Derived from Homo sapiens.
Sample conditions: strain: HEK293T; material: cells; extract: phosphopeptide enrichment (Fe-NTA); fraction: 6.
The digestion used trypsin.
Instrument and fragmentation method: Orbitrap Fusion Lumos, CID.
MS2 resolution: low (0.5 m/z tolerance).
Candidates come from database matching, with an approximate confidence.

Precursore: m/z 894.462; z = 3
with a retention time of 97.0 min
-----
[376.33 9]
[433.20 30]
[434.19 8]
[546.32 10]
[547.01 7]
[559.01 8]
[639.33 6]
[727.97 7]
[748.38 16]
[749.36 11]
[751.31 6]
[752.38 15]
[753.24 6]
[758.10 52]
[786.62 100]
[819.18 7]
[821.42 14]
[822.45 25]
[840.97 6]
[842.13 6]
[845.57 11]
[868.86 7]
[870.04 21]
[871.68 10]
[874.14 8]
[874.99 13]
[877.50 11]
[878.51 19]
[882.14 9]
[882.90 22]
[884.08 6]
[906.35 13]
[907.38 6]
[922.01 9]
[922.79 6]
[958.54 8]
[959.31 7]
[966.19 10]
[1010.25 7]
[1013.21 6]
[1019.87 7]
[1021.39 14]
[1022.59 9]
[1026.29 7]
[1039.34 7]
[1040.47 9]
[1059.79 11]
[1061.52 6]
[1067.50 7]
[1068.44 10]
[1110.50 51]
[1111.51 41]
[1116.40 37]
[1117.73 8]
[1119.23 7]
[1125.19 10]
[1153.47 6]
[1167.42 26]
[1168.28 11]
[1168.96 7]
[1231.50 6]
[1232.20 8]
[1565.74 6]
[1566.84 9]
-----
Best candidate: (tmt)-S(ph)LELSSLAGPGEDPLSADSLGK(tmt)
Reliability: 0.95
Runners-up: none found
PTMs: a TMT 6/10/11-plex tag on the N-terminus, phosphorylation on S1 and a TMT 6/10/11-plex tag on K22
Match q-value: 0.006
Protein's organism: Homo sapiens
Observed mass: 2680.364 Da
Annotation: 786.62 [y14++]; 758.10 [y13++]; 1110.50 [b8+]; 1111.51 [b8+ 13C]; 1116.40 [y9+ or b20-H2O++]; 433.20 [y2+]; 1167.42 [b9+]; 882.90 [b16-H3PO4++]; 878.51 [y16++]; 748.38 [y5+]; 752.38 [b4+]; 821.42 [b5-H2O+]; 1021.39 [b7-H2O+]; 906.35 [y7+]; 1168.28 [b9+ 13C]; 1068.44 [b19++]; 546.32 [y3+]; 1125.19 [b20++]; 922.01 [y17++]; 376.33 [y1+]; 958.54 [b17-H2O++]; 434.19 [y2+ 13C]; 1039.34 [b7+]; 1153.47 [b21++]; 1231.50 [y10+]; 907.38 [y7+ 13C]; 639.33 [b3+]; 1565.74 [b13+]; 753.24 [b4+ 13C]